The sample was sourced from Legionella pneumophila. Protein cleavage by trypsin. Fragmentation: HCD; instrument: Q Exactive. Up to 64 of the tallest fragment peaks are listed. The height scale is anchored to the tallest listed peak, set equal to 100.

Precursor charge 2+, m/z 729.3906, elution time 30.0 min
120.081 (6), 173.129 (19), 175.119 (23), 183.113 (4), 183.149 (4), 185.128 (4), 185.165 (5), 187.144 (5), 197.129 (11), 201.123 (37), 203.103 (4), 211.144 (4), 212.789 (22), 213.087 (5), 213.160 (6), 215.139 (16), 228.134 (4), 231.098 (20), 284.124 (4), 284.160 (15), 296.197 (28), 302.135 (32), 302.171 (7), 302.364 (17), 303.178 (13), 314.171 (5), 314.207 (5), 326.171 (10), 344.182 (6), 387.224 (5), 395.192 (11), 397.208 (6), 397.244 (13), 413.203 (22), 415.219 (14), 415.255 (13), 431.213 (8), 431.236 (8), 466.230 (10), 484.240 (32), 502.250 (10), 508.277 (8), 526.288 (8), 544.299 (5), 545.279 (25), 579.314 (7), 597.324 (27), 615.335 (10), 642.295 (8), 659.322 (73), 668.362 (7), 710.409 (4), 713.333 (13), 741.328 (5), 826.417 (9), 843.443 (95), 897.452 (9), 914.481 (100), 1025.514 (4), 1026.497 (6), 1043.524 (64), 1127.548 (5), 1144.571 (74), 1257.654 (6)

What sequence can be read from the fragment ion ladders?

The precursor m/z of 729.3906 at charge 2+ translates to a neutral mass of 1456.767 Da.

y-ion ladder, read starting at the C-terminus, from H2O plus a proton (19.018):
y1 175.119: +156.101 = R
y2 303.178: +128.059 = Q
y3 431.236: +128.058 = Q
y4 545.279: +114.043 = N
y5 659.322: +114.043 = N
y7 843.443: +184.121 = tentatively A + L/I, order unknown
y8 914.481: +71.038 = A
y9 1043.524: +129.043 = E
y10 1144.571: +101.047 = T
y11 1257.654: +113.083 = L/I
Intact peptide (MH+) less the final y ion: 200.12 = tentatively L/I + S, or T + V, order unknown

With a proton (1.007) as the starting point, the b ladder from the N-terminus reads:
b2 201.123: +200.116 = tentatively L/I + S, or T + V, order unknown
b3 314.207: +113.084 = L/I
b4 415.255: +101.048 = T
b5 544.299: +129.044 = E
b6 615.335: +71.036 = A

These steps get as far as [gap 200.116]LTEA[gap 184.121]NNQQR, leaving the gaps open. I and L are not distinguished.

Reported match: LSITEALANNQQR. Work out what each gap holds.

The gap of 200.116 is LS, calculated 200.116.
The gap of 184.121 is LA, calculated 184.121.
Calculated mass 1456.763 Da; observed 1456.767 Da.

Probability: 99%
Peak labels: {"a2": 173.129, "y1": 175.119, "b2-H2O": 183.113, "int(AL)": 185.128, "int(IT-CO)": 187.144, "int(IT-H2O)": 197.129, "b2": 201.123, "int(TE-CO)": 203.103, "int(TE-H2O)": 213.087, "int(IT)": 215.139, "int(TE)": 231.098, "int(TEA-H2O)": 284.124, "int(SIT-H2O)": 284.160, "b3-H2O": 296.197, "int(TEA)": 302.135, "int(SIT)": 302.171, "y2": 303.178, "int(EAL)": 314.171, "b3": 314.207, "int(ITE-H2O)": 326.171, "int(ITE)": 344.182, "b4-H2O": 397.244, "int(ITEA)": 415.219, "b4": 415.255, "int(SITE)": 431.213, "y3": 431.236, "b5-H2O": 526.288, "b5": 544.299, "y4": 545.279, "b6-H2O": 597.324, "b6": 615.335, "y5-NH3": 642.295, "y5": 659.322, "b7-H2O": 710.409, "y6-NH3": 713.333, "y7-NH3": 826.417, "y7": 843.443, "y8-NH3": 897.452, "y8": 914.481, "y9-H2O": 1025.514, "y9-NH3": 1026.497, "y9": 1043.524, "y10-NH3": 1127.548, "y10": 1144.571, "y11": 1257.654}